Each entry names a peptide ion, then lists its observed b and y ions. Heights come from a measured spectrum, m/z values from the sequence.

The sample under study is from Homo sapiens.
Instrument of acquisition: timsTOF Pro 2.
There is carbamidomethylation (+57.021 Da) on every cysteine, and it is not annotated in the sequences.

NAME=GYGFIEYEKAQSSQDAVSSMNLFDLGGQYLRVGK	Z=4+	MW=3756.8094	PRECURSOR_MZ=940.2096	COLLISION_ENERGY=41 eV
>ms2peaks
(1400.208,66) = y26++
(1373.637,33) = b12
(1334.597,41) = b24++
(1286.605,24) = b11
(1236.613,66) = y23++
(1158.547,30) = b10
(1149.581,55) = y21++
(1090.637,15) = y10
(1085.552,69) = y20++
(1028.038,59) = y19++
(992.520,71) = y18++
(977.553,58) = y9
(942.985,84) = y17++
(937.434,14) = b17++
(899.469,63) = y16++
(887.900,100) = b16++
(852.381,50) = b15++
(830.372,56) = b7
(733.412,70) = y13++
(730.838,57) = b13++
(687.322,87) = b12++
(667.309,44) = b6
(579.777,69) = b10++
(572.388,62) = y5
(545.822,51) = y10++
(544.258,50) = b9++
(538.266,34) = b5
(489.280,42) = y9++
(459.304,29) = y4
(432.259,68) = y7++
(425.182,75) = b4
(278.114,85) = b3
//

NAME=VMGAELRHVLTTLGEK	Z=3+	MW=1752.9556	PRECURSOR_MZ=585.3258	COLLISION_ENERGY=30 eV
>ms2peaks
(894.461,23) = b8
(827.951,43) = y15++
(762.431,100) = y14++
(761.440,33) = y7
(739.911,46) = b14++
(733.920,35) = y13++
(711.400,35) = b13++
(698.401,35) = y12++
(648.356,31) = y6
(633.880,82) = y11++
(604.334,41) = b11++
(553.811,39) = b10++
(547.309,23) = y5
(499.287,23) = y9++
(497.269,4) = b9++
(447.734,32) = b8++
(288.138,13) = b3
//

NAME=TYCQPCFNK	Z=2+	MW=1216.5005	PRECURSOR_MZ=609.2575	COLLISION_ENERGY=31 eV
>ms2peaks
(1116.460,14) = y8
(957.359,18) = b7
(953.397,36) = y7
(810.291,20) = b6
(793.366,45) = y6
(665.308,100) = y5
(568.255,32) = y4
(553.208,25) = b4
(425.149,38) = b3
(408.224,32) = y3
(265.118,17) = b2
(261.156,41) = y2
//

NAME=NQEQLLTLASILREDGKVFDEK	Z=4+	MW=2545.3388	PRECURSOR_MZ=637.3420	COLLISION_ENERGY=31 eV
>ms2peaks
(1448.774,2) = y12
(1088.105,18) = y19++
(1066.505,11) = y9
(1024.075,36) = y18++
(967.533,45) = y17++
(955.521,11) = b17++
(940.510,11) = b8
(937.463,7) = y8
(910.991,100) = y16++
(891.473,18) = b16++
(860.467,23) = y15++
(827.426,14) = b7
(822.436,13) = y7
(805.449,26) = b14++
(803.925,45) = y14++
(768.407,33) = y13++
(765.414,8) = y6
(726.378,15) = b6
(724.891,28) = y12++
(668.349,56) = y11++
(637.319,17) = y5
(613.294,56) = b5
(611.807,19) = y10++
(538.251,20) = y4
(500.210,44) = b4
(411.721,27) = y7++
(391.182,51) = y3
(372.151,38) = b3
(319.163,28) = y5++
(276.155,22) = y2
(243.109,32) = b2
//

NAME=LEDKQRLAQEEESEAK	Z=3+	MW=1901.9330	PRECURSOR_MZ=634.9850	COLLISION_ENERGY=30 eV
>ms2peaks
(1082.595,33) = b9
(1020.448,39) = y9
(954.537,36) = b8
(949.411,63) = y8
(878.921,87) = b15++
(843.402,68) = b14++
(830.910,81) = y14++
(821.352,34) = y7
(778.881,59) = b13++
(773.397,67) = y13++
(770.416,48) = b6
(735.365,87) = b12++
(709.350,83) = y12++
(692.310,15) = y6
(670.844,67) = b11++
(645.320,85) = y11++
(614.314,17) = b5
(606.323,68) = b10++
(563.267,75) = y5
(475.209,54) = y8++
(442.253,100) = b7++
(434.225,56) = y4
(347.193,83) = y3
(243.134,97) = b2
(218.150,56) = y2
//

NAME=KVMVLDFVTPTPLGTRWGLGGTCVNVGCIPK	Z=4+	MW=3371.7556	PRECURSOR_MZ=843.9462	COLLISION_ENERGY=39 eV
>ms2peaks
(1508.764,30) = b28++
(1428.749,36) = b27++
(1293.682,49) = b24++
(1270.659,52) = y24++
(1261.603,36) = y12
(1244.148,53) = b23++
(1231.676,52) = b11
(1221.125,51) = y23++
(1204.581,57) = y11
(1170.601,32) = y22++
(1164.133,32) = b22++
(1122.075,54) = y21++
(1071.551,65) = y20++
(1056.587,51) = b19++
(1046.512,76) = y9
(1033.575,46) = b9
(1023.025,60) = y19++
(1000.045,36) = b18++
(966.483,57) = y18++
(937.972,33) = y17++
(932.527,68) = b8
(886.482,100) = y8
(878.495,70) = b16++
(833.459,54) = b7
(787.413,79) = y7
(716.358,53) = y14++
(686.391,40) = b6
(673.370,56) = y6
(664.868,39) = b12++
(574.302,44) = y5
(574.284,47) = y10++
(571.364,49) = b5
(523.760,67) = y9++
(517.291,63) = b9++
(517.280,93) = y4
(466.767,12) = b8++
(458.280,35) = b4
(244.166,52) = y2
//

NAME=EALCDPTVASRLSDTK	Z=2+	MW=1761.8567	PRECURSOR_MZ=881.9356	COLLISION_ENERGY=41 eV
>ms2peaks
(1515.711,36) = b14
(1174.643,63) = y11
(976.542,33) = y9
(957.435,70) = b9
(886.398,31) = b8
(877.474,80) = y8
(589.229,91) = b5
(363.187,36) = y3
(248.160,100) = y2
//